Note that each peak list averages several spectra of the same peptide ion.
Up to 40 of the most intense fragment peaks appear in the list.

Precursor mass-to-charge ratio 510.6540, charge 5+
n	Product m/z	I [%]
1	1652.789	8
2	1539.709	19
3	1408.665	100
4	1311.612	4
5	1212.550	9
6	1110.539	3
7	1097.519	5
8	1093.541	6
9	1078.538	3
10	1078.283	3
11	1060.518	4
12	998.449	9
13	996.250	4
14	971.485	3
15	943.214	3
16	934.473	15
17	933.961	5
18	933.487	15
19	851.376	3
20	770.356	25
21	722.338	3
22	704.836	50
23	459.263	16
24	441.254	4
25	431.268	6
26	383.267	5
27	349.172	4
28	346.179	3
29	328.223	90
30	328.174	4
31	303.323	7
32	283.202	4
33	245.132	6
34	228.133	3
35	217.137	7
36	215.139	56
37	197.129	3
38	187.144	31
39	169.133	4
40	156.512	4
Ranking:
1. MLM[Oxidation]YKTIIMPVDVFEMELSDK - 0.80
2. M[Oxidation]LMYKTIIMPVDVFEMELSDK - 0.15
Positional isomers that this scan does not fully resolve.
Peak identities under the best match: 1408.665 y12; 328.223 TII internal; 215.139 TI internal; 704.836 y12 2+; 187.144 TI-CO internal; 770.356 y13 2+; 1539.709 y13; 459.263 TIIM internal; 998.449 y8; 1212.550 y10; 1652.789 y14; 217.137 a2; 245.132 b2; 933.961 y16 2+; 1097.519 y9; 1311.612 y11; 169.133 PV-CO internal; 328.174 b3-CH4SO; 349.172 y3; 441.254 IMPV internal; 851.376 y7; 197.129 PV internal; 722.338 y6

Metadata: Derived from Escherichia coli. How were the ions fragmented? By HCD.